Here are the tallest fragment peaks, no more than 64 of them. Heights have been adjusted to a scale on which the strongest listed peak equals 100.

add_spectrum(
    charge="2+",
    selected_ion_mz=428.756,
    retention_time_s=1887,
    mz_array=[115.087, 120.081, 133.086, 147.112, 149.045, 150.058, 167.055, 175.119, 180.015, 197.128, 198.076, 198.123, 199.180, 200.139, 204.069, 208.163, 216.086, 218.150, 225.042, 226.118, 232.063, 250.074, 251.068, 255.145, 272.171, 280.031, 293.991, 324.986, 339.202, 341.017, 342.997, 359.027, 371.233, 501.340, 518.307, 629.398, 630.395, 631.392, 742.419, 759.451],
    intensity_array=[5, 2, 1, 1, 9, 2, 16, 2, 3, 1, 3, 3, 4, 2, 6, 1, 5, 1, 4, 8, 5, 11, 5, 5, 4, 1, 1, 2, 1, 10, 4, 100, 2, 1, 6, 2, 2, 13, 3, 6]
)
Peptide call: PQLFVPR
Assignment confidence: 0.99
Next best: nothing close
Molecular formula: C41H65N11O9 | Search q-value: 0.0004
Peak annotations:
Imm-F	120.081
y1	175.119
a2	198.123
b2	226.118
y2-NH3	255.145
y2	272.171
b3	339.202
y4	518.307
y5	631.392
y6-NH3	742.419
y6	759.451

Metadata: The proteins had been digested by trypsin. Mass spectrometer: Q Exactive. Fragmentation method: HCD.